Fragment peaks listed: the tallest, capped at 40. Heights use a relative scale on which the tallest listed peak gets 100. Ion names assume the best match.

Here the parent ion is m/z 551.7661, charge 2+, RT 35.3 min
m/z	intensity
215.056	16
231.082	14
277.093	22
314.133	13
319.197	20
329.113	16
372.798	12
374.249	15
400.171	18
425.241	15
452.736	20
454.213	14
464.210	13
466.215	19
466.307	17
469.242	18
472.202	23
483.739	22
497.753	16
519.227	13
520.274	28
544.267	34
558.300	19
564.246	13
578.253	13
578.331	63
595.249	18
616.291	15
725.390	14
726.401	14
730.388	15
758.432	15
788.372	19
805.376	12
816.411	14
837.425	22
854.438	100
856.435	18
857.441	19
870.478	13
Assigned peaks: y5 (578.331) | y6 +F (725.390) | y7 +E (854.438) | y7-NH3 (837.425) | b2-H2O (231.082) | b3-CH4SO (314.133)
Top candidate: TM[+15.9949]EFGFNLK
Probability: 90%
Mods: oxidation on M2
Monoisotopic mass: 1101.5165 Da
Mass error: +1.1 ppm
Share of listed intensity explained: 28%
Species: Brucella abortus
Order not fixed by the main ion series: T1-M2, G5-K9

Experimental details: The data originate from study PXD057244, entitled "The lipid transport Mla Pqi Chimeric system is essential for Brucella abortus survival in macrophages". Sample origin: Brucella abortus. Recorded for this sample: material: cell lysate; extract: Strep-tag affinity pull-down of MpcA (MagStrep XT beads). The digest was prepared with trypsin. Data acquired on timsTOF Pro.